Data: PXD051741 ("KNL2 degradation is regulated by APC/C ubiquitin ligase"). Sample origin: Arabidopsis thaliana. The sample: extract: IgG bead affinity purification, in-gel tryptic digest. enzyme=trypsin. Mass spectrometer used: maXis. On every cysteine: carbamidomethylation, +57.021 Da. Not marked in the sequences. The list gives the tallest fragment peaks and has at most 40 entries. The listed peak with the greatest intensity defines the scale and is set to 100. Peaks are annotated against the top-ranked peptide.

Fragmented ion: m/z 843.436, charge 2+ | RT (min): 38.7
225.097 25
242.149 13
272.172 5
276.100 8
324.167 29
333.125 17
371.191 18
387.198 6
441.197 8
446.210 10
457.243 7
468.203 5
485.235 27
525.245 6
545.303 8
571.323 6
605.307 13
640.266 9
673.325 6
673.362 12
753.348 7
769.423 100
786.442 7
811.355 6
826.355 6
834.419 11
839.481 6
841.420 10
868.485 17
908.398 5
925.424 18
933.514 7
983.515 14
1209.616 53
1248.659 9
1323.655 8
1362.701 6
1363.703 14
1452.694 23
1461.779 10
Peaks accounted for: 545.303 y5; 673.362 y6; 786.442 y7; 933.514 y8; 1248.659 y11; 1362.701 y12; 1461.779 y13; 225.097 b2; 324.167 b3; 525.245 b5; 640.266 b6; 753.348 b7; 769.423 y7-17; 834.419 precursor-18^2+; 242.149 internal LQ; 371.191 internal LQE
Leading candidate: SHVNSDIFLQEAVAR
Assignment confidence: very strong
Mods: none
Explained intensity: 48%
Backbone bonds with an ion: 9 of 14
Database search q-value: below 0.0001
Precursor neutral mass: 1684.857 Da